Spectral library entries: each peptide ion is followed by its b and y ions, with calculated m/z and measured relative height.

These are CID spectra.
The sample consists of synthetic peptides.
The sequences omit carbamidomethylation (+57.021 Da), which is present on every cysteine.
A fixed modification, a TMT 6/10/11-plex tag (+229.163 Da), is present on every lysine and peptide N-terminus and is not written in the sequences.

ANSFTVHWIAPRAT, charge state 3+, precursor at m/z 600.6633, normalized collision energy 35
{301.2073, 2} b(1); {415.2502, 2} b(2); {444.2565, 18} y(4); {476.2616, 43} y(8)++; {493.7665, 100} b(7)++;
{502.2823, 4} b(3); {515.2936, 42} y(5); {525.7958, 3} y(9)++; {576.3196, 3} y(10)++; {586.8062, 50} b(8)++;
{628.3777, 86} y(6); {643.3481, 28} b(9)++; {649.3507, 6} b(4); {649.8538, 2} y(11)++; {678.8668, 22} b(10)++;
{727.3931, 1} b(11)++; {750.3984, 20} b(5); {805.4437, 3} b(12)++; {814.4570, 83} y(7); {840.9622, 2} b(13)++;
{849.4668, 77} b(6); {951.5159, 11} y(8); {986.5257, 7} b(7)

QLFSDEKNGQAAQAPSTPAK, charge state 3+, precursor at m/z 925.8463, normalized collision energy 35
{358.2288, 8} b(1); {376.2757, 16} y(1); {447.3128, 2} y(2); {471.3128, 6} b(2); {514.8005, 1} y(8)++;
{544.3656, 27} y(3); {618.3813, 5} b(3); {645.4133, 7} y(4); {653.8740, 3} b(7)++; {705.4133, 3} b(4);
{710.8954, 9} b(8)++; {732.4453, 6} y(5); {739.4062, 4} b(9)++; {803.4355, 32} b(10)++; {820.4402, 31} b(5);
{829.4981, 86} y(6); {838.9540, 36} b(11)++; {874.4726, 42} b(12)++; {900.5352, 24} y(7); {914.0281, 7} y(14)++;
{938.5019, 67} b(13)++; {949.4828, 4} b(6); {974.0204, 100} b(14)++; {978.5494, 26} y(15)++; {1022.5468, 1} b(15)++;
{1028.5938, 7} y(8); {1036.0629, 2} y(16)++; {1066.0629, 2} b(16)++; {1079.5789, 7} y(17)++; {1099.6309, 10} y(9);
{1116.5867, 8} b(17)++; {1153.1130, 3} y(18)++; {1170.6680, 5} y(10); {1200.6316, 4} b(19)++; {1209.6552, 10} y(19)++;
{1306.7407, 2} b(7); {1355.7480, 2} y(12); {1420.7837, 2} b(8); {1477.8051, 2} b(9); {1676.9008, 1} b(11);
{1947.0336, 1} b(14)

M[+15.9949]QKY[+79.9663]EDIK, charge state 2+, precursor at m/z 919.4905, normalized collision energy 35
{376.2757, 22} y(1); {377.2056, 10} b(1); {488.7331, 3} y(5)++; {489.3598, 100} y(2); {505.2642, 2} b(2);
{604.3867, 29} y(3); {675.3143, 10} b(6)++; {731.3914, 23} y(7)++; {731.8563, 2} b(7)++; {733.4293, 3} y(4);
{862.5221, 23} b(3); {976.4590, 3} y(5); {1105.5518, 1} b(4); {1234.5944, 5} b(5); {1333.7169, 3} y(6);
{1349.6212, 65} b(6); {1461.7755, 2} y(7); {1462.7053, 13} b(7)

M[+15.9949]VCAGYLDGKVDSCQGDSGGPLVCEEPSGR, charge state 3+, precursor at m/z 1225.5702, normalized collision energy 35
{377.2056, 1} b(1); {416.2252, 8} y(4); {417.6742, 2} y(7)++; {476.2740, 1} b(2); {545.2678, 5} y(5);
{572.2768, 2} y(10)++; {629.2982, 6} y(12)++; {674.3104, 2} y(6); {707.3418, 1} b(4); {785.4121, 4} b(10)++;
{834.3411, 15} y(7); {892.4598, 40} b(12)++; {927.4266, 2} b(6); {933.4095, 5} y(8); {1015.9911, 1} b(14)++;
{1040.5106, 2} b(7); {1080.0204, 3} b(15)++; {1108.5311, 2} b(16)++; {1143.5463, 5} y(10); {1155.5376, 37} b(8);
{1166.0447, 59} b(17)++; {1200.5677, 4} y(11); {1209.5607, 2} b(18)++; {1238.0714, 2} b(19)++; {1257.5892, 4} y(12);
{1260.5864, 100} y(22)++; {1266.5822, 3} b(20)++; {1315.1085, 1} b(21)++; {1318.1000, 4} y(23)++; {1344.6212, 54} y(13);
{1371.6505, 6} b(22)++; {1374.6420, 3} y(24)++; {1421.1847, 15} b(23)++; {1456.1736, 3} y(25)++; {1459.6482, 2} y(14);
{1484.6843, 6} y(26)++; {1516.6697, 4} y(15); {1520.2029, 2} y(27)++; {1565.7213, 8} b(25)++; {1600.2183, 6} y(28)++;
{1630.2427, 19} b(26)++; {1649.7524, 2} y(29)++; {1783.9124, 2} b(12); {1804.7589, 1} y(17); {1891.7909, 30} y(18)

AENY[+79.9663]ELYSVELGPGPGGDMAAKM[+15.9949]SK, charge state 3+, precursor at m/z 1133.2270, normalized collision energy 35
{376.2757, 32} y(1); {430.2499, 11} b(2); {463.3078, 7} y(2); {484.3042, 4} y(4)++; {519.8228, 1} y(5)++;
{544.2928, 11} b(3); {555.3413, 5} y(6)++; {620.8615, 33} y(7)++; {678.3750, 8} y(8)++; {735.3965, 7} y(10)++;
{783.9229, 25} y(11)++; {787.3225, 27} b(4); {812.4336, 20} y(12)++; {860.9600, 80} y(13)++; {889.4707, 53} y(14)++;
{916.3651, 28} b(5); {946.0127, 51} y(15)++; {967.6011, 16} y(4); {1010.5340, 33} y(16)++; {1029.4492, 52} b(6);
{1038.6382, 100} y(5); {1060.0682, 32} y(17)++; {1103.5842, 47} y(18)++; {1109.6753, 24} y(6); {1185.1158, 11} y(19)++;
{1192.5125, 36} b(7); {1240.7158, 12} y(7); {1241.6580, 20} y(20)++; {1279.5446, 8} b(8); {1306.1792, 11} y(21)++;
{1355.7427, 6} y(8); {1378.6129, 12} b(9); {1394.6689, 9} b(22)++; {1412.7642, 11} y(9); {1427.6941, 7} y(22)++;
{1468.1866, 8} b(23)++; {1469.7856, 2} y(10); {1484.7156, 11} y(23)++; {1507.6555, 26} b(10); {1511.7026, 12} b(24)++;
{1549.2368, 8} y(24)++; {1566.8384, 13} y(11); {1620.7396, 40} b(11); {1623.8599, 6} y(12); {1677.7611, 33} b(12);
{1720.9126, 7} y(13); {1774.8138, 6} b(13); {1777.9341, 7} y(14); {1831.8353, 4} b(14); {1891.0182, 8} y(15);
{1928.8881, 1} b(15)

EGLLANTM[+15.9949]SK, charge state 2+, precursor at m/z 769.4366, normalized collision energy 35
{359.2128, 40} b(1); {376.2757, 31} y(1); {416.2343, 21} b(2); {463.3078, 25} y(2); {529.3184, 100} b(3);
{610.3431, 17} y(3); {642.4024, 97} b(4); {711.3909, 29} y(4); {713.4395, 86} b(5); {825.4338, 49} y(5);
{827.4824, 46} b(6); {896.4709, 47} y(6); {928.5301, 28} b(7); {1009.5549, 45} y(7); {1075.5656, 13} b(8);
{1122.6390, 7} y(8); {1162.5975, 11} b(9); {1179.6605, 31} y(9)

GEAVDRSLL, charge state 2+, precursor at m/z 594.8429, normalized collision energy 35
{245.1860, 3} y(2); {287.1917, 4} b(1); {416.2343, 26} b(2); {429.2375, 43} b(6)++; {451.7507, 1} y(8)++;
{472.7536, 24} b(7)++; {487.2714, 16} b(3); {488.3191, 88} y(4); {529.2956, 45} b(8)++; {603.3461, 7} y(5);
{701.3668, 100} b(5); {702.4145, 34} y(6); {773.4516, 28} y(7); {902.4942, 5} y(8)

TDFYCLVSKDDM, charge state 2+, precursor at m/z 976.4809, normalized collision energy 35
{446.2448, 36} b(2); {593.3132, 12} b(3); {737.3701, 8} y(4); {756.3766, 16} b(4); {786.9285, 12} b(9)++;
{824.4022, 48} y(5); {844.4419, 56} b(10)++; {901.9554, 100} b(11)++; {916.4072, 16} b(5); {923.4705, 16} y(6);
{1029.4913, 16} b(6); {1036.5546, 12} y(7); {1128.5597, 24} b(7); {1196.5852, 16} y(8); {1215.5917, 8} b(8);
{1359.6486, 8} y(9); {1506.7170, 24} y(10); {1621.7439, 4} y(11)

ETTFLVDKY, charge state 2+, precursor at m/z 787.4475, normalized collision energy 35
{359.2128, 12} b(1); {460.2605, 7} b(2); {539.3391, 100} y(2); {561.3082, 11} b(3); {654.3660, 19} y(3);
{696.9106, 28} b(8)++; {708.3766, 21} b(4); {753.4344, 19} y(4); {821.4606, 25} b(5); {866.5185, 17} y(5);
{920.5291, 20} b(6); {1013.5869, 14} y(6); {1035.5560, 86} b(7); {1114.6345, 10} y(7); {1215.6823, 17} y(8)

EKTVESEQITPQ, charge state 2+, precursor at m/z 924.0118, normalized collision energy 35
{345.1768, 3} y(3); {631.3557, 4} b(7)++; {695.3849, 24} b(8)++; {751.9269, 41} b(9)++; {802.3941, 100} y(7);
{850.9772, 9} b(11)++; {916.5868, 1} b(4); {1045.6294, 3} b(5); {1261.7040, 2} b(7); {1389.7626, 2} b(8);
{1502.8467, 9} b(9); {1603.8943, 13} b(10)

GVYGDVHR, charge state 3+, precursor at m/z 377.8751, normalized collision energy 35
{156.5926, 23} y(2)++; {175.1190, 17} y(1); {206.1268, 100} y(3)++; {263.6403, 22} y(4)++; {287.1917, 6} b(1);
{292.1510, 41} y(5)++; {312.1779, 88} y(2); {386.2601, 81} b(2); {411.2463, 34} y(3); {479.2532, 13} b(7)++;
{526.2732, 30} y(4); {549.3234, 34} b(3); {583.2947, 48} y(5); {606.3448, 16} b(4); {721.3718, 75} b(5);
{820.4402, 7} b(6)

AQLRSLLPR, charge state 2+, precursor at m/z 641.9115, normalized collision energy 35
{272.1717, 42} y(2); {301.2073, 16} b(1); {385.2558, 21} y(3); {393.2452, 11} b(5)++; {427.7822, 11} y(7)++;
{429.2659, 21} b(2); {449.7872, 16} b(6)++; {491.8115, 11} y(8)++; {498.3398, 16} y(4); {506.3293, 89} b(7)++;
{542.3500, 21} b(3); {554.8557, 63} b(8)++; {585.3719, 58} y(5); {698.4510, 32} b(4); {741.4730, 11} y(6);
{785.4831, 11} b(5); {854.5571, 11} y(7); {898.5671, 21} b(6); {982.6156, 11} y(8); {1011.6512, 100} b(7);
{1108.7040, 58} b(8)

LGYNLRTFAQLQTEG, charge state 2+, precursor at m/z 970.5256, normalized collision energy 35
{343.2543, 6} b(1); {400.2757, 4} b(2); {547.2722, 3} y(5); {563.3391, 4} b(3); {597.8453, 2} b(8)++;
{633.3638, 5} b(9)++; {675.3308, 3} y(6); {677.3820, 8} b(4); {689.3597, 2} y(12)++; {697.3931, 35} b(10)++;
{746.3679, 4} y(7); {753.9351, 17} b(11)++; {770.8914, 2} y(13)++; {790.4661, 6} b(5); {799.4021, 2} y(14)++;
{817.9644, 100} b(12)++; {868.4883, 38} b(13)++; {893.4363, 4} y(8); {933.0096, 89} b(14)++; {946.5671, 7} b(6);
{1047.6149, 2} b(7); {1150.5851, 7} y(10); {1194.6832, 6} b(8); {1263.6692, 4} y(11); {1265.7203, 9} b(9);
{1377.7122, 9} y(12); {1393.7789, 12} b(10); {1506.8630, 13} b(11); {1540.7754, 2} y(13); {1597.7969, 14} y(14);
{1634.9216, 4} b(12)